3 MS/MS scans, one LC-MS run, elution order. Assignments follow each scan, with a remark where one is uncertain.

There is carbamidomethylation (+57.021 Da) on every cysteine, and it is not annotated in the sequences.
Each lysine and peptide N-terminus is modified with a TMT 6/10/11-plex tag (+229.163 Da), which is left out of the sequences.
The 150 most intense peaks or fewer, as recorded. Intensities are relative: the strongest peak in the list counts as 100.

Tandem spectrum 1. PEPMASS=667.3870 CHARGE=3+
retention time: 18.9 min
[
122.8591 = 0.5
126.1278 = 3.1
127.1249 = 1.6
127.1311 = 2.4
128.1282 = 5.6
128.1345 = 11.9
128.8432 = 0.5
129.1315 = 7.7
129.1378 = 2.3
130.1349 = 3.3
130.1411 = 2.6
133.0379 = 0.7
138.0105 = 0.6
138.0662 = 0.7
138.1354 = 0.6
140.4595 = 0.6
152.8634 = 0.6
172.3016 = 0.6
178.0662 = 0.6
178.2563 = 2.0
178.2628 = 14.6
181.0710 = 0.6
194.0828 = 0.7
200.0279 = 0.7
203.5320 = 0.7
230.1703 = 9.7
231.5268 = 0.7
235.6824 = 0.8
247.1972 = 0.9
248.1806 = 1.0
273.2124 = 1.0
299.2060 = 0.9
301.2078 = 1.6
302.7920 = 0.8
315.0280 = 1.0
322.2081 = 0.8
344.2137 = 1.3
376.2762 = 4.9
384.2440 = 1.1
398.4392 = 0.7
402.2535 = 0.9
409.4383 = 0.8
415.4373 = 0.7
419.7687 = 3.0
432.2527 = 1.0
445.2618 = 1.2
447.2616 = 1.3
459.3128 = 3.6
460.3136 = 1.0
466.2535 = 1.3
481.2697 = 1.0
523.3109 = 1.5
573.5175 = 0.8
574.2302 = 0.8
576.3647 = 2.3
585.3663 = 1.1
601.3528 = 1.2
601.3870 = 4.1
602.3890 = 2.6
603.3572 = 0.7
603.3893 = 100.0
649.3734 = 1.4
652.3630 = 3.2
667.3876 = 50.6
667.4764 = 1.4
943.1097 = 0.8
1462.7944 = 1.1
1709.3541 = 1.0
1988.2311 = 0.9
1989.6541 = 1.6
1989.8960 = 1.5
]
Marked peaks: none made
ID: unidentified

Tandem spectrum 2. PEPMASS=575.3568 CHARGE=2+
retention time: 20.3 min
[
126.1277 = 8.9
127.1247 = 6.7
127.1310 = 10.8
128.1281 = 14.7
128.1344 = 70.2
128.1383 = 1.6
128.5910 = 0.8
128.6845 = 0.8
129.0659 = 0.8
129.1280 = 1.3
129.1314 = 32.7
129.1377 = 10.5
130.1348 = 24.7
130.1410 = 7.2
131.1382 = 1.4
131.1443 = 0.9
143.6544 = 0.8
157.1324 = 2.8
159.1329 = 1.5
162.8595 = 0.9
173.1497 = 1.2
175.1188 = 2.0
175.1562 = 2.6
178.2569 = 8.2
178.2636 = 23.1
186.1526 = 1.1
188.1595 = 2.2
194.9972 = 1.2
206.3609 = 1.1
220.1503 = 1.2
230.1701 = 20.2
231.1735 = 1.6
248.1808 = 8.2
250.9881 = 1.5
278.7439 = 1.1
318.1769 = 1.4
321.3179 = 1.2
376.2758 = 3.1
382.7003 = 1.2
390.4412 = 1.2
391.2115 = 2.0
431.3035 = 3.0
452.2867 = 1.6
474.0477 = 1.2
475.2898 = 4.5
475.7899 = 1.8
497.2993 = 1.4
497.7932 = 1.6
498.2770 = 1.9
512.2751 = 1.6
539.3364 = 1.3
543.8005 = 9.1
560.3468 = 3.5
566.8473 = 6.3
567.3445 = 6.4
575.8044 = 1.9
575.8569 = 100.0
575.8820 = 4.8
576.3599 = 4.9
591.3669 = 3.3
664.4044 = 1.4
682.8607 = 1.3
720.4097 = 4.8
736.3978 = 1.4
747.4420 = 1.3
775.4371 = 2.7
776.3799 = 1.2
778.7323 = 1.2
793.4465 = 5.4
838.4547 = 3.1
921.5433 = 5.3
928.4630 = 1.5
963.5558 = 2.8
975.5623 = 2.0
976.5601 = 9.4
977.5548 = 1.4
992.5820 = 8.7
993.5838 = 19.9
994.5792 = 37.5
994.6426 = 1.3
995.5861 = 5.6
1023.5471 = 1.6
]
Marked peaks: none made
ID: no confident match

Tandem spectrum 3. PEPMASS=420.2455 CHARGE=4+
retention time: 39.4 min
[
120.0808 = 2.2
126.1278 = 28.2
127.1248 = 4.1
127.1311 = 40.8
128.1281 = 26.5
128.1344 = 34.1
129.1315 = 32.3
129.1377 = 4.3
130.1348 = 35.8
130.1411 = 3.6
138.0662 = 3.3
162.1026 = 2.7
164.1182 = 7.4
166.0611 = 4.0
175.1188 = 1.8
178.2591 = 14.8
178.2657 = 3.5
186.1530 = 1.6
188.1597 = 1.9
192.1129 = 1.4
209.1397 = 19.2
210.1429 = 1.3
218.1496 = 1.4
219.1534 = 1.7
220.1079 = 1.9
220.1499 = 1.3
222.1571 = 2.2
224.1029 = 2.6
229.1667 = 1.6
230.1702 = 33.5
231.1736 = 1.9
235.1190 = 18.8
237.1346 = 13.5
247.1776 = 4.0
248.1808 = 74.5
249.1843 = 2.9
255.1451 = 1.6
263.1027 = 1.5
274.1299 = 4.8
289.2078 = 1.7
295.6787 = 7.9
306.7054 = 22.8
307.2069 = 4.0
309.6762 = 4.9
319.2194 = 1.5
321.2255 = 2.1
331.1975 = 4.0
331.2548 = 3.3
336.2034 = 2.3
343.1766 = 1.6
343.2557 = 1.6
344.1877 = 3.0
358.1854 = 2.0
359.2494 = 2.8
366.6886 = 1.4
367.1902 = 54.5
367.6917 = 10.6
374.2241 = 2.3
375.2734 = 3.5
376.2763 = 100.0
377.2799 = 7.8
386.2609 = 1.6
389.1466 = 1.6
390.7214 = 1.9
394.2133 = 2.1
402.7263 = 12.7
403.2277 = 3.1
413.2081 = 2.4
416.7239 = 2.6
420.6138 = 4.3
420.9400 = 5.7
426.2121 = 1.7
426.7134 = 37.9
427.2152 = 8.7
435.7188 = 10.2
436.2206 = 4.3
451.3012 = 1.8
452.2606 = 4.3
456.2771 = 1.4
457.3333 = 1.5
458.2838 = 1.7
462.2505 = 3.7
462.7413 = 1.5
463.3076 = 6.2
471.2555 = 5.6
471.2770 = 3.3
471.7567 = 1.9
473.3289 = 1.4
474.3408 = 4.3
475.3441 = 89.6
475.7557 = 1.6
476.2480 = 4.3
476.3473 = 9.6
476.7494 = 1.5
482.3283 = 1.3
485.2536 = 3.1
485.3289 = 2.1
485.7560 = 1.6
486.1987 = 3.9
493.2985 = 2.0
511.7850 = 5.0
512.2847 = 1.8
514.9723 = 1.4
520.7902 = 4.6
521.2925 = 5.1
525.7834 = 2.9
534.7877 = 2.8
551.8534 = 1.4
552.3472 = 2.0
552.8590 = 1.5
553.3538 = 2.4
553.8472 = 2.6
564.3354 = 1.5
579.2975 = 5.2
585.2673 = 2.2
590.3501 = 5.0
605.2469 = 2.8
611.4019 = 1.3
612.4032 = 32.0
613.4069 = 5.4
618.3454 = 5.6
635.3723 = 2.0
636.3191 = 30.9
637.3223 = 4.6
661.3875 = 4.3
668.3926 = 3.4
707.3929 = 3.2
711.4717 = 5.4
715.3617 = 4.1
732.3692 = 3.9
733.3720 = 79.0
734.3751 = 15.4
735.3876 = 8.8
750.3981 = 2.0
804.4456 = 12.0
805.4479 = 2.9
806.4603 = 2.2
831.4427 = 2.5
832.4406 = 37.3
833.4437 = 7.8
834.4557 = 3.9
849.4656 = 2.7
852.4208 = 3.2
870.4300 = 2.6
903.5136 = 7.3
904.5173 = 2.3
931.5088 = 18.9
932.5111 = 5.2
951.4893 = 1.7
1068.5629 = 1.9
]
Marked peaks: none made
ID: not identified

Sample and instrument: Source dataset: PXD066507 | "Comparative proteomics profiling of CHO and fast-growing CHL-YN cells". The biological source of the sample is Cricetulus griseus. Recorded for this sample: tmt channels: CHO-K1-IgG cells, CHL-YN-IgG cells, lung tissue (triplicates); fraction: 12. Protease used: trypsin. These are HCD spectra acquired on Orbitrap Fusion Lumos.